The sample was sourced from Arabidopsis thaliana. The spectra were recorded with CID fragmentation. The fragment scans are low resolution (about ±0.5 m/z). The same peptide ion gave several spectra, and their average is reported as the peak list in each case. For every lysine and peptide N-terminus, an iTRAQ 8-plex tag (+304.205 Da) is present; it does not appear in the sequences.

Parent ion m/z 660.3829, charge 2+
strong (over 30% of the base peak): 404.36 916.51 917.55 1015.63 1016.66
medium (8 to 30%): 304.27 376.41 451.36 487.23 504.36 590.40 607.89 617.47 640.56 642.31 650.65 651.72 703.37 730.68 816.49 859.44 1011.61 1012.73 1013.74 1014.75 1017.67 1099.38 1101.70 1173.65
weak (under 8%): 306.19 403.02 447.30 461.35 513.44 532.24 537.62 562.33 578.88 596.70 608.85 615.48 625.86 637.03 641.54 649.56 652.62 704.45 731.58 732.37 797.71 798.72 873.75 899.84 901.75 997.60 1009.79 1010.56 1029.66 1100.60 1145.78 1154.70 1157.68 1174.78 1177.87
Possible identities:
#1 VGELIGGSQR (0.99)
Theoretical neutral mass: 1318.7512 Da
Order not shown by the fragments: G7-Q9
Assigned peaks:
376.41 → a1
404.36 → b1
447.30 → y4
461.35 → b2
487.23 → y5-NH3
504.36 → y5
562.33 → a3
590.40 → b3
617.47 → y6
651.72 → prec-H2O^2
703.37 → b4
704.45 → b4 13C
730.68 → y7
731.58 → y7 13C
816.49 → b5
859.44 → y8
873.75 → b6
916.51 → y9
917.55 → y9 13C
1145.78 → b9